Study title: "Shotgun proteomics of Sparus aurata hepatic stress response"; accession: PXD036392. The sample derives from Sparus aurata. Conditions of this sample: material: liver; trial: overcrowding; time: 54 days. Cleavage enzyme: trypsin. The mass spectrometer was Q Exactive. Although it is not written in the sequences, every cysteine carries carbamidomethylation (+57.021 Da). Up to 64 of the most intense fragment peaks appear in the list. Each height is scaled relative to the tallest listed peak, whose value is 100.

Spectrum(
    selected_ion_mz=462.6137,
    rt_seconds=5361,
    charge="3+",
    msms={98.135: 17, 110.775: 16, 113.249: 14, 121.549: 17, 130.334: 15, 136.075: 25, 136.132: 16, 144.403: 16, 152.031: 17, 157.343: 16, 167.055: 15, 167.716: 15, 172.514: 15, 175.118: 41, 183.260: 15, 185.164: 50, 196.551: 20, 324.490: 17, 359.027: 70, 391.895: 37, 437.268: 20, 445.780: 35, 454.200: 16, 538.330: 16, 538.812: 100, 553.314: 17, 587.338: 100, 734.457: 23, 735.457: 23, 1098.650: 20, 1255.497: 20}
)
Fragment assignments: y9²⁺ (538.812), y10²⁺ (587.338), a2 (185.164), y1 (175.118), y10³⁺ (391.895), y7²⁺ (445.780), immonium Y (136.075), y6 (734.457), y7-NH3²⁺ (437.268)
Peptide candidates:
#1 LVPADRVLYALR 99%
Theoretical neutral mass: 1384.8191 Da | Precursor mass error: +0.1 ppm | Explained intensity: 50% | Bonds covered: 5 of 11 | Order not shown by the fragments: L1-V2, A4-D5, V7-L11